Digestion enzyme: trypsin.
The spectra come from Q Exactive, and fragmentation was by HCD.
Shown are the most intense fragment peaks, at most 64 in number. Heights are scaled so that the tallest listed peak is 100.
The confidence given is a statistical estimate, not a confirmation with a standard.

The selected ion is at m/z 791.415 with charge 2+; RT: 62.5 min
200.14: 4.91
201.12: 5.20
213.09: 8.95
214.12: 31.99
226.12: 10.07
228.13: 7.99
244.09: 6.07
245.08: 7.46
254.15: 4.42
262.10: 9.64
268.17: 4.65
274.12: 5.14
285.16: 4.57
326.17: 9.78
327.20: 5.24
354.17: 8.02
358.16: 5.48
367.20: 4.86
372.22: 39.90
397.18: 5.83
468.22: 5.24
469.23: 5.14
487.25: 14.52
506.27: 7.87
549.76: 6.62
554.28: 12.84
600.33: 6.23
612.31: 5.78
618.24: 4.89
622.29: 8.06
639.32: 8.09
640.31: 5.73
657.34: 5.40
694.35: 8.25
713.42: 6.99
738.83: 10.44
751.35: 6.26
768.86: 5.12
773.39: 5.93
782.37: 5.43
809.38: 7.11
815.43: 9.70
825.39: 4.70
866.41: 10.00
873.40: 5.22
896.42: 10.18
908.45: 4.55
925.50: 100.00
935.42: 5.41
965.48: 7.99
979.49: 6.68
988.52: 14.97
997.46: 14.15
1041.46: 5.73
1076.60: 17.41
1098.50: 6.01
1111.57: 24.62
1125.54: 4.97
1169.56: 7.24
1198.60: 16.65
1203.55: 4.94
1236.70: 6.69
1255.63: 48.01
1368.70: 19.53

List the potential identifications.
VNLGSWPDIIDPQK
Match confidence: 0.99
Lower-ranked matches: none

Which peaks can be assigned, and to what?
NL-CO internal = 200.14, PD internal = 213.09, b2 = 214.12, PQ internal = 226.12, NL internal = 228.13, SW internal = 274.12, NLG internal = 285.16, PDI internal = 326.17, b3 = 327.20, b4-NH3 = 367.20, y3 = 372.22, y4 = 487.25, PDIID internal = 554.28, y5 = 600.33, b6-H2O = 639.32, b6-NH3 = 640.31, b6 = 657.34, y6 = 713.42, y8 = 925.50, y9 = 1111.57, y10 = 1198.60, y11 = 1255.63, y12 = 1368.70

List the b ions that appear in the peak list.
b2, b3 and b6.

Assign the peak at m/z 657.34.
For m/z 657.34, the assignment is b6: the first 6 residues (VNLGSW), charge 1+.